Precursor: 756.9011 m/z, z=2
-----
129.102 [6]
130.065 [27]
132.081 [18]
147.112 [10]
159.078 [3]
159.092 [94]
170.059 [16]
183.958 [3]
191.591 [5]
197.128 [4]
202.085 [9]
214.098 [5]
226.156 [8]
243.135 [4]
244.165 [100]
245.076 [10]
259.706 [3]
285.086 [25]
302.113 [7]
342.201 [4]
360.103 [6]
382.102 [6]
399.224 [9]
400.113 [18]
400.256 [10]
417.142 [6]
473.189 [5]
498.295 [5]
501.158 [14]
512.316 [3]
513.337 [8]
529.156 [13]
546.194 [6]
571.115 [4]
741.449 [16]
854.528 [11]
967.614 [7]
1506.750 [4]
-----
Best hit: WDDELLDILGVPK
Estimated confidence: 99%
Modified residues: none | Molecular formula: C70H109N15O22 | Calculated mass: 1511.7872 Da | Error: +0.3 ppm | Bonds covered: 9 of 12 | Source protein: Glycerol kinase (glpK, P18157) | Residues: 198-210 | Protein's organism: Bacillus subtilis | Residues the ladder does not order: W1-D2, D7-I8, G10-V11
Ion assignments: y1 (147.11); y2 (244.17); y4 (400.26); y5 (513.34); y7 (741.45); y8 (854.53); y9 (967.61); b2 (302.11); b3 (417.14); y1-H2O (129.10); y2-H2O (226.16); VP internal (197.13); EL internal (243.14); DE internal (245.08); LLD internal (342.20); DDE internal (360.10); DILG internal (399.22); DDEL internal (473.19); immonium W (159.09)

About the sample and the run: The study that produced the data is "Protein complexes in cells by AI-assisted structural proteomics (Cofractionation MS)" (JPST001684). Sample: Bacillus subtilis subsp. subtilis str. 168. Experimental condition: strain: 168. Enzyme used for proteolysis: trypsin. MS instrument: Q Exactive.